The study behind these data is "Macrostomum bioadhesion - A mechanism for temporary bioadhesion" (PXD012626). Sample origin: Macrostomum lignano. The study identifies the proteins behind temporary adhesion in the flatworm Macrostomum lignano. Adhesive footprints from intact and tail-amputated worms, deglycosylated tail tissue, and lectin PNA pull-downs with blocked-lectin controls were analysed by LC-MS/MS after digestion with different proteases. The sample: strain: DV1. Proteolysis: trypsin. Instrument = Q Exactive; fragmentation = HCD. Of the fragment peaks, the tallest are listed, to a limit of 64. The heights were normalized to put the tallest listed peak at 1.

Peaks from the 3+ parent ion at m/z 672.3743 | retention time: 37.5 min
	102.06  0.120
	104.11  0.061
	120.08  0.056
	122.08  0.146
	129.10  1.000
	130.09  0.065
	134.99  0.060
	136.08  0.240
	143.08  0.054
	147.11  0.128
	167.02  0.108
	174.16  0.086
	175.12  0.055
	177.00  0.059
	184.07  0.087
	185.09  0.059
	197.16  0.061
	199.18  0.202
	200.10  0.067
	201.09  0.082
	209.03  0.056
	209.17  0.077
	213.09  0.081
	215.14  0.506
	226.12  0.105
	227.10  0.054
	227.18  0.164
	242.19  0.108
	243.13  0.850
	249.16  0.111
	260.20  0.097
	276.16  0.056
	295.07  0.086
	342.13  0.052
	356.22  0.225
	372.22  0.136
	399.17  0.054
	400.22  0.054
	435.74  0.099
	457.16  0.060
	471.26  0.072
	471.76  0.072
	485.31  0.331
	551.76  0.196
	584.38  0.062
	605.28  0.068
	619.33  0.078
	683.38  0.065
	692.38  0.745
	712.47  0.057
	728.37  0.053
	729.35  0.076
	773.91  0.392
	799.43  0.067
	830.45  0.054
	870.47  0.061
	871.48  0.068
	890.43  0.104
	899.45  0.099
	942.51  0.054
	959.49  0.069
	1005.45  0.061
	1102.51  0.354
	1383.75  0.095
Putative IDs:
1. LEIIYPEDDSKKVPQIK [0.99]
Formula: C92H151N21O29
Theoretical neutral mass: 2014.0987 Da
Precursor error: +1.2 ppm
Matched intensity: 64%
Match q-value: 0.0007
Residues the ladder does not order: L1-E2, P6-K11, P14-Q15
Peak labels: 147.11 [y1+]; 260.20 [y2+]; 485.31 [y4+]; 584.38 [y5+]; 712.47 [y6+]; 1383.75 [y12+]; 692.38 [y12++]; 773.91 [y13++]; 830.45 [y14++]; 243.13 [b2+]; 356.22 [b3+]; 129.10 [y1-H2O+]; 130.09 [y1-NH3+]; 242.19 [y2-H2O+]; 683.38 [y12-H2O++]; 942.51 [y16-H2O++]; 215.14 [a2+]; 199.18 [int. II-CO]; 226.12 [int. PQ]; 227.10 [int. PE]; 227.18 [int. II]; 342.13 [int. PED]; 457.16 [int. PEDD]; 102.06 [immonium E]; 136.08 [immonium Y]